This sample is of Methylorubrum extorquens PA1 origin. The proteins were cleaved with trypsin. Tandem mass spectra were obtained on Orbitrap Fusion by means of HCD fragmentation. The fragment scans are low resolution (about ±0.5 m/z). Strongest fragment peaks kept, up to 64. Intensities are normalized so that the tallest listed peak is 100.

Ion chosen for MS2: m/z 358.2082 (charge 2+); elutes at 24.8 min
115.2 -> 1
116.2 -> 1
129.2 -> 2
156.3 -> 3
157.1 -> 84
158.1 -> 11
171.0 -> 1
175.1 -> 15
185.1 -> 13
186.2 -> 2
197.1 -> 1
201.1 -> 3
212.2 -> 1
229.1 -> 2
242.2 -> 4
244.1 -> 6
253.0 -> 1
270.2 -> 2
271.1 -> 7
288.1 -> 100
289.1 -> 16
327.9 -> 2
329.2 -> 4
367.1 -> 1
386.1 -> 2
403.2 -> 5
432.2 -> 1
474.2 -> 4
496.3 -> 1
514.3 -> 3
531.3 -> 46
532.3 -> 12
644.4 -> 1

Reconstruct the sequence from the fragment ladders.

The precursor ion at m/z 358.2082 carries charge 2+, so its neutral mass is 714.402 Da.

With water plus a proton (19.018) as the starting point, the y ladder from the C-terminus reads:
y1 175.1: +156.1 = R
y2 288.1: +113.0 = L/I
y3 403.2: +115.1 = D
y4 474.2: +71.0 = A
y5 531.3: +57.1 = G
What remains between the final y ion and the whole peptide (MH+)? 184.1 = a gap consistent with A + L/I, or P + S

In the b series, reading runs from the N-terminus and begins at a proton (1.007):
b2 185.1: +184.1 = a gap consistent with A + L/I, or P + S
b3 242.2: +57.1 = G

What the steps support is [gap 184.1]GADLR; they leave the rest open. L is written for L/I.

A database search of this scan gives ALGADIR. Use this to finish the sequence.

AL accounts for the 184.1 gap (calc. 184.121).
The peptide's calculated mass is 714.402 Da.

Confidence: 99%
Annotated peaks: 157.1 a(2) or y(1)-H2O, 175.1 y(1), 185.1 b(2), 242.2 b(3), 271.1 y(2)-NH3, 288.1 y(2), 403.2 y(3), 474.2 y(4), 514.3 y(5)-NH3, 531.3 y(5), 532.3 y(5) M+1